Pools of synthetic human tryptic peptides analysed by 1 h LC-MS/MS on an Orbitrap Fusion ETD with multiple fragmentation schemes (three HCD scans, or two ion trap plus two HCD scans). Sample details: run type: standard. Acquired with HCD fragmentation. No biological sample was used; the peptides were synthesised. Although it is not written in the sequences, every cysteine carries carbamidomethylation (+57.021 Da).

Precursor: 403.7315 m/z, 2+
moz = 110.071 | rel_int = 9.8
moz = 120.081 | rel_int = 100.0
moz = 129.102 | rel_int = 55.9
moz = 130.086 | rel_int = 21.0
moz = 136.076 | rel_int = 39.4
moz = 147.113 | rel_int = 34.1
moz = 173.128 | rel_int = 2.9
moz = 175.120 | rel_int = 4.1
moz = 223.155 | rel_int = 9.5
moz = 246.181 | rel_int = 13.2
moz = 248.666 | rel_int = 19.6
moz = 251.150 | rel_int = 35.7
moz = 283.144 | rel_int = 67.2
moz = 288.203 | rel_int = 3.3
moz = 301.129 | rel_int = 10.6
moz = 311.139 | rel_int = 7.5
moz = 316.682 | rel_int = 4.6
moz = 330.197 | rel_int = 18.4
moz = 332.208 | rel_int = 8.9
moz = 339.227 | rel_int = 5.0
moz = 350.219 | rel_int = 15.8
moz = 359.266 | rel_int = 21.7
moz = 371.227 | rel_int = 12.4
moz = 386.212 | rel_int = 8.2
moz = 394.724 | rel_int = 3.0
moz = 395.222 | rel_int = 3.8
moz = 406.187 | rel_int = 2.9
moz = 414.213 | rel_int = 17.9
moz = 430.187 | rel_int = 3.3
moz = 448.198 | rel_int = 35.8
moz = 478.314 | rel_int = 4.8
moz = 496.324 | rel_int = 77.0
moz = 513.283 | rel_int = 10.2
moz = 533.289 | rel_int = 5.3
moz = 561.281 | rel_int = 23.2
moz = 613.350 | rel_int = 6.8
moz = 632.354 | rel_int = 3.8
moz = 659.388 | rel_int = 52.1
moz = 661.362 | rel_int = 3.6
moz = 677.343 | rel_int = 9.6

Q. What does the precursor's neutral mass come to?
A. Subtract 1.00728 from the m/z and multiply the result by 2: 805.448 Da.

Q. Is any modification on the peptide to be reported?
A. Nope.

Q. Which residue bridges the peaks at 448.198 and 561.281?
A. The separation is 113.083, consistent with leucine or isoleucine (L/I) at residue mass 113.084.

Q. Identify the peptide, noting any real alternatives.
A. FYHLVK
Est. probability: 98%
Also possible: none

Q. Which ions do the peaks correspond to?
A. F immonium = 120.081, y4 = 496.324, a2 = 283.144, y1-H2O = 129.102, y5 = 659.388, Y immonium = 136.076, b3 = 448.198, HL internal = 251.150, y1 = 147.113, b4 = 561.281, y3 = 359.266, y1-NH3 = 130.086, y4^2 = 248.666, y5^2 = 330.197, YHL internal = 414.213, HLV internal = 350.219, y2 = 246.181, YH internal = 301.129, YHLV internal = 513.283, H immonium = 110.071, HL-CO internal = 223.155, b2 = 311.139, a4 = 533.289, y4-H2O = 478.314, precursor-NH3^2 = 395.222, b3-H2O = 430.187, precursor-H2O^2 = 394.724

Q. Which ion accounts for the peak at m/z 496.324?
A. m/z: 496.324 | Ion: y4 | Description: the last 4 residues (HLVK), charge 1+

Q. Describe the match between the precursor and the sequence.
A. The m/z calculates to 403.7316, so the error is -0.3 ppm.